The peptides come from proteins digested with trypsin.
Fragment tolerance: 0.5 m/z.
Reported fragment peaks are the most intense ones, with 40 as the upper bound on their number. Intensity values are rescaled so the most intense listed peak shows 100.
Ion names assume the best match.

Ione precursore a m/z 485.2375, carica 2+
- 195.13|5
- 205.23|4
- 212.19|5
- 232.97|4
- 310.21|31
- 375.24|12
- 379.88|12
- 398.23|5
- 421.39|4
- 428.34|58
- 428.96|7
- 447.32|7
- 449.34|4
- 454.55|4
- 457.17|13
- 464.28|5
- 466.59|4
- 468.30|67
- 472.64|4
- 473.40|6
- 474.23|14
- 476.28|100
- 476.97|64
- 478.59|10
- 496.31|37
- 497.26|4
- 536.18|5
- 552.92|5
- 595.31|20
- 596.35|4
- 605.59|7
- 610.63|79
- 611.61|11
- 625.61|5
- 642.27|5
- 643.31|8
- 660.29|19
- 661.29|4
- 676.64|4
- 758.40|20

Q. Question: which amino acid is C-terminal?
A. Residue: lysine (K).

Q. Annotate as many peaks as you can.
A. 310.21 -> y2; 496.31 -> y4; 595.31 -> y5; 758.40 -> y6; 379.88 -> y6^2; 428.34 -> y7^2; 212.19 -> b2; 375.24 -> b3; 474.23 -> b4; 660.29 -> b6; 195.13 -> b2-NH3; 457.17 -> b4-NH3; 642.27 -> b6-H2O; 643.31 -> b6-NH3; 476.28 -> parent-H2O^2; 497.26 -> y4 isotope; 596.35 -> y5 isotope; 661.29 -> b6 isotope

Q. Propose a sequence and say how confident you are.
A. {"NPYVGEYK": "99%"}

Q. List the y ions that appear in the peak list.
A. y2, y4, y5, y6 and y7.